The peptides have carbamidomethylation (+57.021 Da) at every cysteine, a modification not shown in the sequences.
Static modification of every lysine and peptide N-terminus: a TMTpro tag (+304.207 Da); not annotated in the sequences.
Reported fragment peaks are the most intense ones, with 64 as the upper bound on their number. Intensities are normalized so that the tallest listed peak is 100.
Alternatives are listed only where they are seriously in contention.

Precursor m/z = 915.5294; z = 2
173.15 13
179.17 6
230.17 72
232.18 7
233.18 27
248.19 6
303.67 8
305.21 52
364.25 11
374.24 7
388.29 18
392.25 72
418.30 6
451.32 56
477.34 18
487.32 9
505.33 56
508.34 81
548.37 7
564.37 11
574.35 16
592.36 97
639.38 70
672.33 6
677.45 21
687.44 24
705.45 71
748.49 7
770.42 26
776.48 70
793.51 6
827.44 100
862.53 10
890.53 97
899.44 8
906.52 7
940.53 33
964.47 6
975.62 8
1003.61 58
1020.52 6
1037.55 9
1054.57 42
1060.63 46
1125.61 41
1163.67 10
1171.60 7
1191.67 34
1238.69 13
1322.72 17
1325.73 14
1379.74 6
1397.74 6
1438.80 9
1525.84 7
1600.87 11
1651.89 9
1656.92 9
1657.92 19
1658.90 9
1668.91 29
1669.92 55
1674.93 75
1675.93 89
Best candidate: SLSLANLGMMGK (99%)
Modified residues: only the fixed ones
Formula: C67[13C]14H142N16[15N]4O22S2
Matched intensity: 71%
Cleavages seen: 11 of 11
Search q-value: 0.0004
Protein: F-box/LRR-repeat protein 18 (FBXL18, Q96ME1)
Neutral mass: 1829.044 Da
Stretches of unproven order: none
Explained peaks: y1 at 451.32; y2 at 508.34; y3 at 639.38; y4 at 770.42; y5 at 827.44; y6 at 940.53; y7 at 1054.57; y8 at 1125.61; y9 at 1238.69; y10 at 1325.73; y11 at 1438.80; b1 at 392.25; b2 at 505.33; b3 at 592.36; b4 at 705.45; b5 at 776.48; b6 at 890.53; b7 at 1003.61; b8 at 1060.63; b9 at 1191.67; b10 at 1322.72; b11 at 1379.74; y7-NH3 at 1037.55; b2-H2O at 487.32; b3-H2O at 574.35; b4-H2O at 687.44; a1 at 364.25; a2 at 477.34; a3 at 564.37; a4 at 677.45; a5 at 748.49; a6 at 862.53; a7 at 975.62; a9 at 1163.67; precursor-H2O++ at 906.52; cleaved tag at 305.21

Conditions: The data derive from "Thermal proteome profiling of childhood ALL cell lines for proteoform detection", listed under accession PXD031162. Sample source (organism): Homo sapiens. Thermal proteome profiling of 20 childhood B cell precursor acute lymphoblastic leukemia cell lines was used to detect functional proteoform groups from peptide melting curves and to link proteoform thermal stability to drug sensitivity. Each TMTpro 16-plex set combines eight heating temperatures (41–63 °C) of two cell lines and was deeply fractionated by HiRIEF before LC-MS/MS. Proteins were subjected to digestion with trypsin. Mass spectrometer Q Exactive HF, fragmentation HCD.